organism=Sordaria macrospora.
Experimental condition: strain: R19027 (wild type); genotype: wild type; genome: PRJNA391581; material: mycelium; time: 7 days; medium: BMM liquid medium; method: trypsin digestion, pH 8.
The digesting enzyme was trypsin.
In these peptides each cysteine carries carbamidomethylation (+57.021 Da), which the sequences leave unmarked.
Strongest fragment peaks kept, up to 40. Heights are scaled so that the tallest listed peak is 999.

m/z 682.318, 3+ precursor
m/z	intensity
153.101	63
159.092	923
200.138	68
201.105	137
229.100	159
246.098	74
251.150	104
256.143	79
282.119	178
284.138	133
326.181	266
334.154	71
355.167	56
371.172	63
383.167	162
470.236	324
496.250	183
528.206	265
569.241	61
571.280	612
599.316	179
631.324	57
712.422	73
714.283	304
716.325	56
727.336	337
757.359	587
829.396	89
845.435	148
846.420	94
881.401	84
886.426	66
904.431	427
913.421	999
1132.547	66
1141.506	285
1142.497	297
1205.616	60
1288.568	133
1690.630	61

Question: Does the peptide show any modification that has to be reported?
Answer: None.

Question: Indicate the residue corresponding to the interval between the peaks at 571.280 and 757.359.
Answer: The distance between the peaks is 186.079, which fits the residue mass of tryptophan (W), 186.079.

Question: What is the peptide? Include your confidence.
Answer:
1) KAPWEDWPMFWTGSHLG (confident)

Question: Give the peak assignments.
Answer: 159.092 (imm(W)), 200.138 (b2), 201.105 (int. PM-28), 229.100 (int. PM), 251.150 (int. HL), 256.143 (int. PW-28), 282.119 (int. GSH), 284.138 (int. PW), 326.181 (y3), 334.154 (int. FW), 355.167 (b6-18(2+)), 383.167 (int. TGSH), 470.236 (y5), 528.206 (int. PWED), 571.280 (y6), 714.283 (int. PWEDW), 727.336 (b6), 757.359 (y7), 886.426 (y8-18), 904.431 (y8), 913.421 (b7), 1141.506 (b9), 1288.568 (b10)

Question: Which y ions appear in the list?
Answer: y3, y5, y6, y7 and y8.

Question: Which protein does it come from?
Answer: Glutaminase A (SMACR_02525, A0A8S8ZQD4), residues 40 to 56.